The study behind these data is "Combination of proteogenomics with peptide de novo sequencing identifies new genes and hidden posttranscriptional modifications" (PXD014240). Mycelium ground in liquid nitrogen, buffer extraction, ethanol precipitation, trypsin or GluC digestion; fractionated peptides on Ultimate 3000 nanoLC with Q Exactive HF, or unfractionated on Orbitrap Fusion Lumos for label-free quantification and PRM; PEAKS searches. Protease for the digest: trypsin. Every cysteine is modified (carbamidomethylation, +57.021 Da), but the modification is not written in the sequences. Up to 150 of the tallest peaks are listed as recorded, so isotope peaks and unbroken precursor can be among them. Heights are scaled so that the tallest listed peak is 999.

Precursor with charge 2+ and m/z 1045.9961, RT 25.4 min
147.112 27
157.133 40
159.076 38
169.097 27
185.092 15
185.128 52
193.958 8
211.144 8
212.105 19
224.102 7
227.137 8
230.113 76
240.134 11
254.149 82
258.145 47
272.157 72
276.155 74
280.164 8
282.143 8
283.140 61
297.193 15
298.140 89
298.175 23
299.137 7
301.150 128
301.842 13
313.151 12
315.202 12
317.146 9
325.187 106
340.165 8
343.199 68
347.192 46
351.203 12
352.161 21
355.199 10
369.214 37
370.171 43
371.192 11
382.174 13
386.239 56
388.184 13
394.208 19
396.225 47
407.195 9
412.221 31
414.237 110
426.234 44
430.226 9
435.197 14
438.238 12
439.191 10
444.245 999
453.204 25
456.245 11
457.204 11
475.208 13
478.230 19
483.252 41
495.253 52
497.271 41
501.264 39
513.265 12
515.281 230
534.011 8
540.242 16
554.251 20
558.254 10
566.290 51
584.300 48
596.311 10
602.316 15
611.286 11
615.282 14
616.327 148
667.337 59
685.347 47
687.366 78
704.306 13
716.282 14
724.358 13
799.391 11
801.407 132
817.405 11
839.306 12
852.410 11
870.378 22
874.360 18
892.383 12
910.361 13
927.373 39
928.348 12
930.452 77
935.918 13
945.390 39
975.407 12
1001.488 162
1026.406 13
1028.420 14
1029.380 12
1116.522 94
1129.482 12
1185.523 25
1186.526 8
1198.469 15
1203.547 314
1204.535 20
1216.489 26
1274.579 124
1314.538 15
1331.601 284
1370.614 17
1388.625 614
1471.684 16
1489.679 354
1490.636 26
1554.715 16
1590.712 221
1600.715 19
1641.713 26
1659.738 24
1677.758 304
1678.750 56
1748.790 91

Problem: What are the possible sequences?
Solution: {"ALSAASTTGGASDAENATAPAEK": "99%"}

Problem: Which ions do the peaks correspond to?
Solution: 147.112 y1; 157.133 a2; 159.076 int(SA); 169.097 int(AP); 185.128 b2; 212.105 int(SAA-18); 230.113 int(SAA); 240.134 int(APA); 254.149 b3-18; 258.145 y2-18; 272.157 b3; 276.155 y2; 298.140 int(PAE); 315.202 a4; 317.146 int(SAAS); 325.187 b4-18; 343.199 b4; 347.192 y3; 386.239 a5; 396.225 b5-18; 414.237 b5; 426.234 y4-18; 444.245 y4; 483.252 b6-18; 497.271 y5-18; 501.264 b6; 515.281 y5; 584.300 b7-18; 602.316 b7; 616.327 y6; 685.347 b8-18; 687.366 y7; 799.391 b10-18; 801.407 y8; 817.405 b10; 930.452 y9; 1001.488 y10; 1116.522 y11; 1185.523 y12-18; 1186.526 y12-18 isotope; 1203.547 y12; 1274.579 y13; 1331.601 y14; 1370.614 y15-18; 1388.625 y15; 1471.684 y16-18; 1489.679 y16; 1590.712 y17; 1659.738 y18-18; 1677.758 y18; 1678.750 y18 isotope; 1748.790 y19

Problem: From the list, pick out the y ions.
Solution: y1, y2, y3, y4, y5, y6, y7, y8, y9, y10, y11, y12, y13, y14, y15, y16, y17, y18 and y19.

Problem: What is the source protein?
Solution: calcium/calmodulin-dependent protein kinase (SMACR_04619, A0A8S9A796), residues 346 to 368.

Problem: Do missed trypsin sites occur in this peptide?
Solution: No, none.

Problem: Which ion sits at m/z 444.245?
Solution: m/z 444.245 corresponds to y4, i.e. the last 4 residues (PAEK), charge 1+.